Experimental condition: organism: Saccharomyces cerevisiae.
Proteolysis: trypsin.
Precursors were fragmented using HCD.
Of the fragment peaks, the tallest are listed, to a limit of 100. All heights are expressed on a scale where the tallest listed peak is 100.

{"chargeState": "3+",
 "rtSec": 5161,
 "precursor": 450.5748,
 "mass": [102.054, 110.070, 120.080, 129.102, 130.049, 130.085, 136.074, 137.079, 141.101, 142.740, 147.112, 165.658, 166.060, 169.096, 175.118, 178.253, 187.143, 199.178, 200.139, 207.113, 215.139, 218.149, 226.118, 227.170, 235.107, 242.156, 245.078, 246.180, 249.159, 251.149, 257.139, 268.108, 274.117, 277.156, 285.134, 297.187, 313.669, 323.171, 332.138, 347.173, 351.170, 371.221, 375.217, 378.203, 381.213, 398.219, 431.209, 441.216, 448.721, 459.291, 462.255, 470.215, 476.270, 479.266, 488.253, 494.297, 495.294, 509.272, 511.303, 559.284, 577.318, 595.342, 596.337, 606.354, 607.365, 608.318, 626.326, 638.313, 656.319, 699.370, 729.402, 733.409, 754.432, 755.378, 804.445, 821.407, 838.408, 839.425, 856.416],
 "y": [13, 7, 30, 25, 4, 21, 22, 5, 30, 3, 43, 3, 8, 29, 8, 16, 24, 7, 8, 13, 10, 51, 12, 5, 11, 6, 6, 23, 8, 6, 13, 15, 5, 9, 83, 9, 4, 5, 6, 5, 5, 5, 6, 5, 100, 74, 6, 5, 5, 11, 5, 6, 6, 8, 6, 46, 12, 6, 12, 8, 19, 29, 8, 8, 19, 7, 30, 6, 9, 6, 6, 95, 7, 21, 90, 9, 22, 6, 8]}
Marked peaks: y1 = 147.112, y2 = 218.149, y3 = 381.213, y4 = 494.297, y5 = 595.342, y7 = 839.425, b2 = 285.134, b3 = 398.219, b4 = 511.303, b5 = 626.326, b5 2+ = 313.669, b6 = 755.378, b7 = 856.416, y1-H2O = 129.102, y1-NH3 = 130.085, y2-H2O = 200.139, y7-H2O = 821.407, b5-H2O = 608.318, b7-H2O = 838.408, a2 = 257.139, internal-TI-CO = 187.143, internal-YA-CO = 207.113, internal-TI = 215.139, internal-YA = 235.107, internal-DE = 245.078, internal-IY-CO = 249.159, internal-HL = 251.149, internal-IY = 277.156, internal-TIY = 378.203, immonium E = 102.054, immonium H = 110.070, immonium F = 120.080, immonium Y = 136.074, immonium Y iso1 = 137.079
Proposed peptide: FHLLDETIYAK
Assignment confidence: 99%
Theoretical neutral mass: 1348.7027 Da
Precursor mass error: -0.1 ppm
Bond coverage: 9 of 10
Stretches of unproven order: F1-H2